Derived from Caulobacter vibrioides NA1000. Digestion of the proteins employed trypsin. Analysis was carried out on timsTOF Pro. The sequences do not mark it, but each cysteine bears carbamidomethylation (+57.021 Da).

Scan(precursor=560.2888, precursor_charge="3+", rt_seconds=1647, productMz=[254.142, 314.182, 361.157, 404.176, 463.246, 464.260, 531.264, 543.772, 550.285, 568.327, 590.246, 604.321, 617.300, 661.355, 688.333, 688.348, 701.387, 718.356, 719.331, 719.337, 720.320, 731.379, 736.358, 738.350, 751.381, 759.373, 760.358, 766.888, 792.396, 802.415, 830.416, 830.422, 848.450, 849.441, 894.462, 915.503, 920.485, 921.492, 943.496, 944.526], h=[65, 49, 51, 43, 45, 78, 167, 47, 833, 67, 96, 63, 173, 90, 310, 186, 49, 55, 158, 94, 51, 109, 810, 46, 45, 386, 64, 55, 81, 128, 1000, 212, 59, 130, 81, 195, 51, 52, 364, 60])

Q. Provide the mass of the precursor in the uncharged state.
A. 1677.845 Da, found by subtracting 1.00728 from the m/z and multiplying the difference by 3.

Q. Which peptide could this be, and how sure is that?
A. YARPEAAAIWSSQTK (prob. 0.99)

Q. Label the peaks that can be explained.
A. 404.176 -> int. SSQT, 463.246 -> y4, 550.285 -> y5, 617.300 -> b5, 688.348 -> b6, 718.356 -> y6-H2O, 719.337 -> y6-NH3, 731.379 -> a7, 736.358 -> y6, 759.373 -> b7, 766.888 -> b14^2, 802.415 -> a8, 830.416 -> b8, 849.441 -> y7, 915.503 -> a9, 920.485 -> y8, 921.492 -> y8 M+1, 943.496 -> b9

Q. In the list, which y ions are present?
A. y4, y5, y6, y7 and y8.

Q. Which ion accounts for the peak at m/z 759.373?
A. The peak at m/z 759.373 is the ion b7, which here means the first 7 residues (YARPEAA), charge 1+.

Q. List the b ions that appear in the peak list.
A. b5, b6, b7, b8, b9 and b14.